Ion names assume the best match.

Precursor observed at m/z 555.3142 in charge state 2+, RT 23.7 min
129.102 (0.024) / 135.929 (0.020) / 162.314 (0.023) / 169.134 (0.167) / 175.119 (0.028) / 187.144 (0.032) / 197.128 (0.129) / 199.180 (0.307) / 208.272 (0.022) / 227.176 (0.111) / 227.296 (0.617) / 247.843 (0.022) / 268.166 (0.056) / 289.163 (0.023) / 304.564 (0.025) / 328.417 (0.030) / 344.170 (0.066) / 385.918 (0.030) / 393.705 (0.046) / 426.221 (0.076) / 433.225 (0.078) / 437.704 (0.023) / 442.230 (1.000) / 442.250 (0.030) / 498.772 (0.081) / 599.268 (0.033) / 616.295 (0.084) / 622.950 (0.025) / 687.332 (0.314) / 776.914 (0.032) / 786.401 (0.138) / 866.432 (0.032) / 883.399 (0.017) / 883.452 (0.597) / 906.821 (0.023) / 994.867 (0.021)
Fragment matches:
175.119	y(1) +R
289.163	y(2) +N
426.221	y(3) +H
616.295	y(4) +W(+3.99)
687.332	y(5) +A
344.170	y(5)^2
786.401	y(6) +V
393.705	y(6)^2
883.452	y(7) +P
442.230	y(7)^2
498.772	y(8)^2 +L
227.176	b(2) +IL
599.268	y(4)-NH3
866.432	y(7)-NH3
199.180	a(2)
169.134	int(PV-CO)
197.128	int(PV)
268.166	int(PVA)
Proposed sequence: ILPVAW(+3.99)HNR, highly likely
PTMs: oxidation to kynurenine on W6
Elemental formula: C51H80N16O12
Calculated monoisotopic mass: 1108.6142 Da
Protein: Lactadherin (MFGE8, Q08431)
Residues: 369-377
Taxon: Homo sapiens
Residues whose order the peaks leave open: none

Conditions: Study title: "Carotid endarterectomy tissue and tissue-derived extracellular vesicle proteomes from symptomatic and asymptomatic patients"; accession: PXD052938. Sampled organism(s): Homo sapiens. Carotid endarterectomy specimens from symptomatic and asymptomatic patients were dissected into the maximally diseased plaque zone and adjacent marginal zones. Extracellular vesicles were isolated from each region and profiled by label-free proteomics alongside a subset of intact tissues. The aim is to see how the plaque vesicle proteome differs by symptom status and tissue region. The peptides come from proteins digested with trypsin. Instrument used: Orbitrap Exploris 480. Fragmentation used: HCD.